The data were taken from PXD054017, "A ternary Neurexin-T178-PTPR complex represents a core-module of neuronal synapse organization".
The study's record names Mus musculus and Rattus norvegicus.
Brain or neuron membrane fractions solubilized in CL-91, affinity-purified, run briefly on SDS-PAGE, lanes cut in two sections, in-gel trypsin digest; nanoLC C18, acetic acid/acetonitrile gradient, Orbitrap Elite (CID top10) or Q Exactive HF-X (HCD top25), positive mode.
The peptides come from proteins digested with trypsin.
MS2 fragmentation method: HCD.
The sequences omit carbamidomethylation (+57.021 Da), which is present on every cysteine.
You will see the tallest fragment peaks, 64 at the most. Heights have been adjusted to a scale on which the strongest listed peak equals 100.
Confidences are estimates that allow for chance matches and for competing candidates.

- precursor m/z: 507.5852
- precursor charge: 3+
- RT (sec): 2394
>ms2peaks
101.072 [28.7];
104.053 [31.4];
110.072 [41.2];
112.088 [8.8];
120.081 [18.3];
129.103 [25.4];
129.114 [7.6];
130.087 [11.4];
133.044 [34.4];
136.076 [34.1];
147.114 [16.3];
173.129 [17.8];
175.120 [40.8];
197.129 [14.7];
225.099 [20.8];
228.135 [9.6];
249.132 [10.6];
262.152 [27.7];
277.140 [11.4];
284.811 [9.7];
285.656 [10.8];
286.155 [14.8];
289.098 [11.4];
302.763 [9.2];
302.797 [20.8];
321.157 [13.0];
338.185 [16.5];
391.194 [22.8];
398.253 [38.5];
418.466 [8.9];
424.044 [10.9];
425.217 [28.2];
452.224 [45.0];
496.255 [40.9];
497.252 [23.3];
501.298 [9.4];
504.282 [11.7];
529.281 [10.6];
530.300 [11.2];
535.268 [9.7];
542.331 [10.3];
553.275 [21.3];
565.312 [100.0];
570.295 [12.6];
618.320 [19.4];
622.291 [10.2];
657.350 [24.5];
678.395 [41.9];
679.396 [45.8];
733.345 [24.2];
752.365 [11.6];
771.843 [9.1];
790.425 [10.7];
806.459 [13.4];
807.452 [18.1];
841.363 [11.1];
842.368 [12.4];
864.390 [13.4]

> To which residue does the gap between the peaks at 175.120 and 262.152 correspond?
The gap equals 87.032 and corresponds to serine (S), which has a residue mass of 87.032.

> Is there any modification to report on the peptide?
None.

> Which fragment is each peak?
y1 = 175.120, y2 = 262.152, y3 = 391.194, y4 = 504.282, y5 = 618.320, y6 = 733.345, y7 = 864.390, b3 = 398.253, b5 = 657.350, a1 = 129.114, immonium Q = 101.072, immonium M = 104.053, immonium R-NH3 = 112.088

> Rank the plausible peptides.
1) RLQMQMDNLESR | 99%
Likely interfering peptide: HSSLAGCQIINYR [z=3] - b2 = 225.099, y2 = 338.185, b4 = 425.217, y3 = 452.224, b5 = 496.255, b6 = 553.275, y4 = 565.312, y5 = 678.395, y6 = 806.459, b8 = 841.363